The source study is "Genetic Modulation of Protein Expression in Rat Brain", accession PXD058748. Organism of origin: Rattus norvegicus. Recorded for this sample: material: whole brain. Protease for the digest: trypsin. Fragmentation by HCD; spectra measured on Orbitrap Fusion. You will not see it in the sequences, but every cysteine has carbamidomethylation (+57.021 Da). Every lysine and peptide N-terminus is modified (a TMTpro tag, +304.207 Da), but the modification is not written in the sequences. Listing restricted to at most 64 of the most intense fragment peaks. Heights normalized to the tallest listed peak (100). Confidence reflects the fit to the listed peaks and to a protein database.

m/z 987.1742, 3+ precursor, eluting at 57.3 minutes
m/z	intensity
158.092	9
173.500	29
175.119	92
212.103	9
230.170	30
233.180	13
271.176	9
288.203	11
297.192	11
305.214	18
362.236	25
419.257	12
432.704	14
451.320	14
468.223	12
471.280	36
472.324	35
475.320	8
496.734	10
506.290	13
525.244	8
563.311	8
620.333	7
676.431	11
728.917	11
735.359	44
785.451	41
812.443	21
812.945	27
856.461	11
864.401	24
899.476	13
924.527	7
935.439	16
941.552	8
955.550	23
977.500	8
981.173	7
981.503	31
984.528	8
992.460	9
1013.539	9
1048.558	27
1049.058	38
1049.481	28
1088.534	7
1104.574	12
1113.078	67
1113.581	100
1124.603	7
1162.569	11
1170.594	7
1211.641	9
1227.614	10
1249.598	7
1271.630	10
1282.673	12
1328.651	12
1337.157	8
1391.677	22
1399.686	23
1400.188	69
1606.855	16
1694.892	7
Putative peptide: GGSGGDEAGGISSPGGIASAERPSEALLR 0.99
PTMs: only the fixed ones
Molecular formula: C116[13C]7H204N36[15N]2O46
Monoisotopic mass: 2958.4967 Da
Matched intensity: 70%
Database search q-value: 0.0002
Stretches of unproven order: P14-E21, P23-E25, A26-L27
Ions assigned: 175.119 is y1; 288.203 is y2; 472.324 is y4; 785.451 is y7; 941.552 is y8; 471.280 is y8^2+; 812.443 is y16^2+; 899.476 is y18^2+; 984.528 is y20^2+; 1048.558 is y22^2+; 1113.078 is y23^2+; 1170.594 is y24^2+; 1227.614 is y26^2+; 362.236 is b1; 419.257 is b2; 506.290 is b3; 563.311 is b4; 620.333 is b5; 735.359 is b6; 864.401 is b7; 935.439 is b8; 992.460 is b9; 1049.481 is b10; 1162.569 is b11; 1249.598 is b12; 158.092 is y1-NH3; 271.176 is y2-NH3; 924.527 is y8-NH3; 1124.603 is y10-NH3; 1211.641 is y11-NH3; 1282.673 is y12-NH3; 1606.855 is y16-NH3; 1104.574 is y23-NH3^2+; 981.173 is prec-H2O^3+; 981.503 is prec-NH3^3+; 212.103 is int(PGG); 305.214 is whole tag; 812.945 is y16^2+ 13C; 1049.058 is y22^2+ 13C; 1113.581 is y23^2+ 13C